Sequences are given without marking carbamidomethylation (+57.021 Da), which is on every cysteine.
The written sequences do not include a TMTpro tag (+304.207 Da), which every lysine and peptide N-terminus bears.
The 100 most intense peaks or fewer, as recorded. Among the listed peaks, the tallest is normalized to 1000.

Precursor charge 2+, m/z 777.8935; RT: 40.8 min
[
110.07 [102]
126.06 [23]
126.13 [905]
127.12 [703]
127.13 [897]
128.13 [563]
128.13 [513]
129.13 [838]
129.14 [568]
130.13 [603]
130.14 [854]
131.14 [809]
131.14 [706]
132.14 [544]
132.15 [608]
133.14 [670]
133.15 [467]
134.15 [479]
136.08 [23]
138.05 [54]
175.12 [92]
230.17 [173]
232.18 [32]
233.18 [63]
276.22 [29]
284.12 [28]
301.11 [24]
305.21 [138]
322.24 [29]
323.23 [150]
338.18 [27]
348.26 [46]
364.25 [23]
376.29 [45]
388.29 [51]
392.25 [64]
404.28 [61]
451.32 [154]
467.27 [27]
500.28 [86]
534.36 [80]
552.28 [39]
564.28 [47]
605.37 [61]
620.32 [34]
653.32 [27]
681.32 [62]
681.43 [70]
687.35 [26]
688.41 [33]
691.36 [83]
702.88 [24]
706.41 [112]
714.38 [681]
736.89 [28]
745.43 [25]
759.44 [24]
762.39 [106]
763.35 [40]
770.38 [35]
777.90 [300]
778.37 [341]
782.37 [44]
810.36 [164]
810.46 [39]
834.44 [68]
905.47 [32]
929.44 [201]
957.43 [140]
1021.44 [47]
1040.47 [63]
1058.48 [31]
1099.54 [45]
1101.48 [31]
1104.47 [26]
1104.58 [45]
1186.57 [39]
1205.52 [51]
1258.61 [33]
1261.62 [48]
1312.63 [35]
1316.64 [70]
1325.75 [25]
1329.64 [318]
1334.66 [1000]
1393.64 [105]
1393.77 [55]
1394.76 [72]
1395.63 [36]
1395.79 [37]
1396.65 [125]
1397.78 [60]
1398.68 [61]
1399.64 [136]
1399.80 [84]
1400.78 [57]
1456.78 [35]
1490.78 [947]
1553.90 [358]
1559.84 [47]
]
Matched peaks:
| m/z | ion |
|---|---|
| 451.32 | y1 |
| 745.43 | y3 |
| 392.25 | b1 |
| 552.28 | b2 |
| 681.32 | b3 |
| 810.36 | b4 |
| 957.43 | b5 |
| 1104.47 | b6 |
| 534.36 | y2-CH4SO |
| 681.43 | y3-CH4SO |
| 810.46 | y4-CH4SO |
| 1099.54 | y6-CH4SO |
| 1040.47 | b6-CH4SO |
| 364.25 | a1 |
| 653.32 | a3 |
| 782.37 | a4 |
| 929.44 | a5 |
| 777.90 | prec²⁺ |
| 305.21 | intact tag |
| 126.13 | reporter |
| 127.12 | reporter |
| 127.13 | reporter |
| 128.13 | reporter |
| 128.13 | reporter |
| 129.13 | reporter |
| 129.14 | reporter |
| 130.13 | reporter |
| 130.14 | reporter |
| 131.14 | reporter |
| 131.14 | reporter |
| 132.14 | reporter |
| 132.15 | reporter |
| 133.14 | reporter |
| 133.15 | reporter |
| 134.15 | reporter |
Best match: SCEEFM[Oxidation]K (prob. 0.90)
Chemical formula: C54[13C]14H109N11[15N]4O21S2
Calculated monoisotopic mass: 1553.7715 Da
Mass error: +0.6 ppm
Intensity explained: 64%
Bonds covered: 6 of 6
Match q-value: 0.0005
Protein: Calbindin (Calb1, P07171)
Species: Rattus norvegicus
Measured neutral mass: 1553.772 Da

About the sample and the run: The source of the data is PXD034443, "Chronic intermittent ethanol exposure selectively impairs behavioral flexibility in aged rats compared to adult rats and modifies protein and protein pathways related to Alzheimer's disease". The sample analysed here came from Rattus norvegicus. Conditions of this sample: material: hippocampus; time: young adult (8 weeks old at start); tmt mix: ethanol gavage and water gavage rats; fraction: 20. For digestion, trypsin was used. Instrument of acquisition: Q Exactive HF.